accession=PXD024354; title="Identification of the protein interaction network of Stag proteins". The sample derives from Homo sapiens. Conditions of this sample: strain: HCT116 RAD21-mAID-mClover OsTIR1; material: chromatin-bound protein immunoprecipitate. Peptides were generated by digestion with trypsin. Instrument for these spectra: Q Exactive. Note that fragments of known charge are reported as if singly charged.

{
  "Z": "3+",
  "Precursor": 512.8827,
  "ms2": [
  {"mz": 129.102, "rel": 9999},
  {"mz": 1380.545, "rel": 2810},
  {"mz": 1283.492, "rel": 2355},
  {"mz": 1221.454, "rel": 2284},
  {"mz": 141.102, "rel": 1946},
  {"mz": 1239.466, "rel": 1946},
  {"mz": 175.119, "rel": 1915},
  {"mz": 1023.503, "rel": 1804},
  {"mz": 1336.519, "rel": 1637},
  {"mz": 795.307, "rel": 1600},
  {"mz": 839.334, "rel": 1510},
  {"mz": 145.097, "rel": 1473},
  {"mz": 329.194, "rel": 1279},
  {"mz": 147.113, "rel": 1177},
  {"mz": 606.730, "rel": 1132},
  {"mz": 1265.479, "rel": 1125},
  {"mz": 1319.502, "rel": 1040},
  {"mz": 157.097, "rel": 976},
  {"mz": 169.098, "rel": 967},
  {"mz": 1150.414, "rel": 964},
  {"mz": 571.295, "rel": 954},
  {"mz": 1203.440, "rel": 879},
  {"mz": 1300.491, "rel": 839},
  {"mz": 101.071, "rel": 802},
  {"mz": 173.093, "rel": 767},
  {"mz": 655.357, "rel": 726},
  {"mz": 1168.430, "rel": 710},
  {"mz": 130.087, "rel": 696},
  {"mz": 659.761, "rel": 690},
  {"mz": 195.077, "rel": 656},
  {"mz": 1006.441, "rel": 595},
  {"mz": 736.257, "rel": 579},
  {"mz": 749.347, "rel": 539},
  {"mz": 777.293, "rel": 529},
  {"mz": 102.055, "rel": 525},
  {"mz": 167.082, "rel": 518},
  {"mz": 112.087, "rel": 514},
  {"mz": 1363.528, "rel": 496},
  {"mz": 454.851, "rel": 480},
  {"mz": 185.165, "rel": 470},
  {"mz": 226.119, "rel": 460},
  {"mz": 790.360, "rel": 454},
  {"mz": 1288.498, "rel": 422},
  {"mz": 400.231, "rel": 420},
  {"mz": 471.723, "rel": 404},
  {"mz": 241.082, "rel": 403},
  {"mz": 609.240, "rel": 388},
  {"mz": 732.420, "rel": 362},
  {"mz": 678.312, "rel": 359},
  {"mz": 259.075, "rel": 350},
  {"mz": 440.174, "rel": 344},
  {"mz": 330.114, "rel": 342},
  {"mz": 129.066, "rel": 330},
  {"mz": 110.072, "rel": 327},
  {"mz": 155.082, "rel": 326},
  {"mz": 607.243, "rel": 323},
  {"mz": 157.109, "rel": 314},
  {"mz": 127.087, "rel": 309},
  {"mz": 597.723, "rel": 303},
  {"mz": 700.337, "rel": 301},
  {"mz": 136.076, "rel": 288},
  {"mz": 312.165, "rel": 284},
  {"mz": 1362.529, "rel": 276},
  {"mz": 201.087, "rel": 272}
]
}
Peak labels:
| m/z | ion |
|---|---|
| 175.119 | y1 |
| 329.194 | y3 |
| 571.295 | y6 |
| 700.337 | y7 |
| 606.730 | y12++ |
| 1283.492 | y13 |
| 1380.545 | y14 |
| 157.097 | b2 |
| 736.257 | b8 |
| 1362.529 | b15 |
| 157.109 | y1-H2O |
| 312.165 | y3-NH3 |
| 597.723 | y12-H2O++ |
| 1265.479 | y13-H2O |
| 1363.528 | y14-NH3 |
| 129.102 | a2 |
| 127.087 | int. PG-CO |
| 129.066 | int. AG |
| 141.102 | int. PA-CO |
| 155.082 | int. PG |
| 169.098 | int. PA |
| 226.119 | int. QP |
| 101.071 | imm Q |
| 102.055 | imm E |
| 112.087 | imm R-NH3 |
Candidates:
#1 GVPAGNSDTEGGQPGR, carrying a calcium ion in place of two protons (+37.947 Da) at an undetermined site, 0.90
Protein: Apoptotic chromatin condensation inducer in the nucleus (ACIN1, Q9UKV3)
Neutral mass: 1535.626 Da